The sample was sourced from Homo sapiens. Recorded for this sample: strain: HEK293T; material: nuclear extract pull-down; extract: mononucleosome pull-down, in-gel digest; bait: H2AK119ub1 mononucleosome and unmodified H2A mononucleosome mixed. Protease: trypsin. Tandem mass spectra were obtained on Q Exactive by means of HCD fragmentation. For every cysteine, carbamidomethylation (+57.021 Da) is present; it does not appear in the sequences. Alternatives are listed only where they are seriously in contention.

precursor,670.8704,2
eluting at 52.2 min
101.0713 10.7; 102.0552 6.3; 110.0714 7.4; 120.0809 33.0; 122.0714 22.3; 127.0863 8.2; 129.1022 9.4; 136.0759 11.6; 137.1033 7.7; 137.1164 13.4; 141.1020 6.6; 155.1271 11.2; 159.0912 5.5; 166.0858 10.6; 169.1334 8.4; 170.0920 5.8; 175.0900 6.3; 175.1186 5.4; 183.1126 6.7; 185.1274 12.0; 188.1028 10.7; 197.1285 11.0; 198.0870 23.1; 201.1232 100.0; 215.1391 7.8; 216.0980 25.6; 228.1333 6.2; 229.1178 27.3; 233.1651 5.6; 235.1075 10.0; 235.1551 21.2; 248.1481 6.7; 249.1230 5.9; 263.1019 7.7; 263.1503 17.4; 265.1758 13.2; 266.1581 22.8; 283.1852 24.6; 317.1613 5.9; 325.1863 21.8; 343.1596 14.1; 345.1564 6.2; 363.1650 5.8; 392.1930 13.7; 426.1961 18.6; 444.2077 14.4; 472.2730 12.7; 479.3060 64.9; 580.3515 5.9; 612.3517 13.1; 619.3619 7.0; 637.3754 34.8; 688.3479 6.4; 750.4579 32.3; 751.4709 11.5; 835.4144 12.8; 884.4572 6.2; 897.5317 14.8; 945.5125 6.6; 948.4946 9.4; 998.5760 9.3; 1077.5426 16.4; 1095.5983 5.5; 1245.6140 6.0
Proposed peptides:
#1 DINTFLGTPVQK(+8.01) (confident, 99%)
PTMs: a heavy SILAC label on K12; Monoisotopic mass: 1339.7227 Da; Precursor error: +2.6 ppm; Explained intensity: 65%; Cleavages seen: 9 of 11; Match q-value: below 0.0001; Protein: Proliferation marker protein Ki-67 (MKI67, P46013); Protein positions: 1794-1805; Measured neutral mass: 1339.726 Da; Order taken from the database: D1-I2, P9-V10
What each peak is: 101.0713 (imm. Q), 120.0809 (imm. F), 137.1164 (y1-H2O), 155.1271 (y1), 169.1334 (int PV-CO), 188.1028 (int NT-CO), 197.1285 (int PV), 198.0870 (int NT-H2O), 201.1232 (a2), 216.0980 (int NT), 228.1333 (int IN), 229.1178 (b2), 249.1230 (int TF), 265.1758 (y2-H2O), 266.1581 (y2-NH3), 283.1852 (y2), 325.1863 (int PVQ), 343.1596 (b3), 345.1564 (int NTF-H2O), 363.1650 (int NTF), 426.1961 (b4-H2O), 444.2077 (b4), 479.3060 (y4), 580.3515 (y5), 619.3619 (y6-H2O), 637.3754 (y6), 750.4579 (y7), 897.5317 (y8), 998.5760 (y9), 1095.5983 (y10-NH3)